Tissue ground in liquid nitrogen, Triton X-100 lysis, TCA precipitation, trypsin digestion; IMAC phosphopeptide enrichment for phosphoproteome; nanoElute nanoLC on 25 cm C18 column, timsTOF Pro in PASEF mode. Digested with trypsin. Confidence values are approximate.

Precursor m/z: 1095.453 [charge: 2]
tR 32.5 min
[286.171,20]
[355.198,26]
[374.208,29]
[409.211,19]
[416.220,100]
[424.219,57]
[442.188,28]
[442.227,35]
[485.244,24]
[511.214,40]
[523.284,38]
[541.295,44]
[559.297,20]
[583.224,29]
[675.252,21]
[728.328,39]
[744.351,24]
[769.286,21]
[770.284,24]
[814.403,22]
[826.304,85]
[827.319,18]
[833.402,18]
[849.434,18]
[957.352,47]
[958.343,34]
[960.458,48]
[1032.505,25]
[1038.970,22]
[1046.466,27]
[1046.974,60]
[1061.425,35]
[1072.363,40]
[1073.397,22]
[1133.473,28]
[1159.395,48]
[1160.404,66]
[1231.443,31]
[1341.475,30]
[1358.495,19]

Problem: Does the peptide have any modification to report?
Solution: Yes, this peptide carries phosphorylation on S18.

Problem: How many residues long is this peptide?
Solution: Residues: 22.

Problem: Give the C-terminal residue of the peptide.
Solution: Arginine [R].

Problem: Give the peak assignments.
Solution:
- 416.22: y4
- 583.22: y5
- 769.29: y7
- 826.30: y8
- 957.35: y9
- 1072.36: y10
- 1159.40: y11
- 1358.50: y13
- 286.17: b3
- 559.30: b6
- 960.46: b10
- 485.24: y5-H3PO4
- 728.33: y8-H3PO4
- 1061.43: y11-H3PO4
- 1341.48: y13-NH3
- 355.20: b4-H2O
- 442.23: b5-H2O
- 541.30: b6-H2O
- 814.40: b9-H2O
- 1046.47: precursor-H3PO4(2+)
- 1046.97: precursor-H3PO4(2+) M+1
- 1160.40: y11 M+1

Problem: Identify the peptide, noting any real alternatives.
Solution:
  SVVSSVDSAQASDMGGES(ph)PGSR (0.98)

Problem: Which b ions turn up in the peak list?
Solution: b3, b6 and b10.

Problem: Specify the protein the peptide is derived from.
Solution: Lipopolysaccharide-responsive and beige-like anchor protein (LRBA, P50851), residues 1750 to 1771.

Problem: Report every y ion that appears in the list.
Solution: y4, y5, y7, y8, y9, y10, y11 and y13.